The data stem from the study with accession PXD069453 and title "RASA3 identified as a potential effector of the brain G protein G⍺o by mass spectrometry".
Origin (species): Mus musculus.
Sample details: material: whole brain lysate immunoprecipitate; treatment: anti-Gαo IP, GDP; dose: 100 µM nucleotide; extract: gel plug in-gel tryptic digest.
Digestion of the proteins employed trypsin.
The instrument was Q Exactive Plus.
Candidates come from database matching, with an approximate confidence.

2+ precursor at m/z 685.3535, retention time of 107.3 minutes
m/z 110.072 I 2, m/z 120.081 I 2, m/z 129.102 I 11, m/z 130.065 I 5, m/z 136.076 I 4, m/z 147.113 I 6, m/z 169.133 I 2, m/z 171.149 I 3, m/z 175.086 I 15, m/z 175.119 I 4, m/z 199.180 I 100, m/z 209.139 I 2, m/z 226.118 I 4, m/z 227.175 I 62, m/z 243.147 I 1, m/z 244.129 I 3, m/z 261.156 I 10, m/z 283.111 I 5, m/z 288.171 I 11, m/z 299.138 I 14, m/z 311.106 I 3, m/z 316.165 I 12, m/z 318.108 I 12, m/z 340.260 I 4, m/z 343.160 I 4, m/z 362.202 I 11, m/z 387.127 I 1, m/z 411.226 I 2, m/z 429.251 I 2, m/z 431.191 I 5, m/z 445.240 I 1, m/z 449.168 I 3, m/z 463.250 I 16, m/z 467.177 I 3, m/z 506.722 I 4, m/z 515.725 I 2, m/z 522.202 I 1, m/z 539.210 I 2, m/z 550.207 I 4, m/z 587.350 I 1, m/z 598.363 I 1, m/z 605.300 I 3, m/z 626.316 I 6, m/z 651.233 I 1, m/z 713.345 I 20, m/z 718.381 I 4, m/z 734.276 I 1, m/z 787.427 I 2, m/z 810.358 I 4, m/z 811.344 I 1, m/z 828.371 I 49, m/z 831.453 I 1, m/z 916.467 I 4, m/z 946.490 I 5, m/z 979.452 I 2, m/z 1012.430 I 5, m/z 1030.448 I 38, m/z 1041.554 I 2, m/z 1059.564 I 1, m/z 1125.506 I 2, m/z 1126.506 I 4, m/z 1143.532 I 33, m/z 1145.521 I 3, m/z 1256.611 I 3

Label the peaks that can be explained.
129.102 -> y1-18 | 136.076 -> imm Y | 147.113 -> y1 | 199.180 -> a2 | 227.175 -> b2 | 243.147 -> y2-18 | 244.129 -> y2-17 | 261.156 -> y2 | 288.171 -> IW[Oxidation]-28 internal | 316.165 -> IW[Oxidation] internal | 318.108 -> W[Oxidation]D internal | 340.260 -> b3 | 362.202 -> y3 | 429.251 -> IIW[Oxidation] internal | 431.191 -> IW[Oxidation]D internal | 445.240 -> y4-18 | 463.250 -> y4 | 467.177 -> DSYT internal | 506.722 -> y8-18^2 | 515.725 -> y8^2 | 626.316 -> y5 | 713.345 -> y6 | 810.358 -> y7-18 | 811.344 -> y7-17 | 828.371 -> y7 | 1012.430 -> y8-18 | 1030.448 -> y8 | 1126.506 -> y9-17 | 1143.532 -> y9 | 1256.611 -> y10

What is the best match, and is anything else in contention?
LIIW[Oxidation]DSYTTNK [0.90]

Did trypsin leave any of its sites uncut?
Zero.

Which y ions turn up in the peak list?
y1, y2, y3, y4, y5, y6, y7, y8, y9 and y10.

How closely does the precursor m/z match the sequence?
We calculate m/z 685.3535, so the error is -0.1 ppm.